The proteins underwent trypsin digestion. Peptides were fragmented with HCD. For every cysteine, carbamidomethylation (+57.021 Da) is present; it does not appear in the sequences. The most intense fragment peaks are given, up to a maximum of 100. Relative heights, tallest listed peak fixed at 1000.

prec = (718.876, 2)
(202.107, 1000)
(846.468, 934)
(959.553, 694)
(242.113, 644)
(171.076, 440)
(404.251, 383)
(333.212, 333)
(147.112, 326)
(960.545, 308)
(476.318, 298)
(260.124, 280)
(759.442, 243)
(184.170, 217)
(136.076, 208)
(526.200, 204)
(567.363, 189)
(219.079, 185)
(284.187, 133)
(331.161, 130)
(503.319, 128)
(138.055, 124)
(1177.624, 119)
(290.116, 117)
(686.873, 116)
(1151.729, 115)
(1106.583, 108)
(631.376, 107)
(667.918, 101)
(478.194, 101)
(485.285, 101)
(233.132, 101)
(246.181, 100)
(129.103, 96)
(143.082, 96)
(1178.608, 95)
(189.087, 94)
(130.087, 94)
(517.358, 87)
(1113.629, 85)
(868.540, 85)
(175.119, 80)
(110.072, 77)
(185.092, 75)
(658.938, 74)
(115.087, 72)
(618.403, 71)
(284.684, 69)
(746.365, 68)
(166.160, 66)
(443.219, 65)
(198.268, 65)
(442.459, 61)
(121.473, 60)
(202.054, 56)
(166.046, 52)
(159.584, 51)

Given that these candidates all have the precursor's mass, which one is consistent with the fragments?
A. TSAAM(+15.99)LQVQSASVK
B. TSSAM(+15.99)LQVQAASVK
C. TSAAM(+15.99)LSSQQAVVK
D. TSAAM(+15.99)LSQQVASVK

D: TSAAM(+15.99)LSQQVASVK.

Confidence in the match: 0.99
Marked peaks:
m/z 115.087: internal AA-CO
m/z 129.103: y1-H2O
m/z 130.087: y1-NH3
m/z 143.082: internal AA
m/z 147.112: y1
m/z 171.076: b2-H2O
m/z 189.087: b2
m/z 219.079: internal AM(+15.99)
m/z 242.113: b3-H2O
m/z 246.181: y2
m/z 260.124: b3
m/z 290.116: internal AAM(+15.99)
m/z 331.161: b4
m/z 333.212: y3
m/z 404.251: y4
m/z 478.194: b5
m/z 503.319: y5
m/z 631.376: y6
m/z 686.873: precursor-CH4SO^2
m/z 759.442: y7
m/z 846.468: y8
m/z 959.553: y9
m/z 1106.583: y10
m/z 1113.629: y11-CH4SO
m/z 1177.624: y11